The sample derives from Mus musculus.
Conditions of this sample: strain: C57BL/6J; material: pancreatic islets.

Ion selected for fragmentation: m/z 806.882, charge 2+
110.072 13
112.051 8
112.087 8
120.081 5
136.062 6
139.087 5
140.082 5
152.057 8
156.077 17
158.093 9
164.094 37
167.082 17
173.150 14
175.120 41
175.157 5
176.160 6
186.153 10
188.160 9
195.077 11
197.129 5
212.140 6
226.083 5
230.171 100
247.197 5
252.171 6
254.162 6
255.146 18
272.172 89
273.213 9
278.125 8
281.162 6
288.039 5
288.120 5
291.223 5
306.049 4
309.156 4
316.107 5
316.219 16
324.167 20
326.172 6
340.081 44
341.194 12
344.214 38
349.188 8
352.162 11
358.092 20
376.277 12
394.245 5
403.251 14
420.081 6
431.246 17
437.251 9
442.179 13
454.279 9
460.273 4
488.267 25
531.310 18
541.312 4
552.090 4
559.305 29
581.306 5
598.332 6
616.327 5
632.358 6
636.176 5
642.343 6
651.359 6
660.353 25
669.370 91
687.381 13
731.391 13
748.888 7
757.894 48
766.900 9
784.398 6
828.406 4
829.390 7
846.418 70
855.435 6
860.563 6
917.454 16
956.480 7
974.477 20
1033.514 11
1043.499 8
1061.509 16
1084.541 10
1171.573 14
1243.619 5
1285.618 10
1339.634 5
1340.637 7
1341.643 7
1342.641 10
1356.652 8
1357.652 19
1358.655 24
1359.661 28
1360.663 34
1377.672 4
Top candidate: [TMT6plex]-NSGATADAGSIS[Phospho]PR
Assignment confidence: high, 99%
Mods: a TMT 6/10/11-plex tag on the N-terminus and phosphorylation on S12
Bonds covered: 12 of 13
Source protein: DNA excision repair protein ERCC-5 (Ercc5, P35689)
Protein's organism: Mus musculus
Fragment ions: 175.120 (y1); 272.172 (y2); 344.214 (b1); 431.246 (b2); 488.267 (b3); 559.305 (b4); 660.353 (b5); 731.391 (b6); 846.418 (b7); 917.454 (b8); 974.477 (b9); 1061.509 (b10); 158.093 (y1-NH3); 254.162 (y2-H2O); 255.146 (y2-NH3); 341.194 (y3-H3PO4); 454.279 (y4-H3PO4); 598.332 (y6-H3PO4); 669.370 (y7-H3PO4); 784.398 (y8-H3PO4); 855.435 (y9-H3PO4); 1084.541 (y12-H3PO4); 1171.573 (y13-H3PO4); 642.343 (b5-H2O); 828.406 (b7-H2O); 829.390 (b7-NH3); 1043.499 (b10-H2O); 1243.619 (b12-H3PO4); 316.219 (a1); 403.251 (a2); 460.273 (a3); 531.310 (a4); 632.358 (a5); 1033.514 (a10); 757.894 (p-H3PO4^2); 288.120 (TAD internal); 112.087 (Imm-R-NH3); 230.171 (intact tag)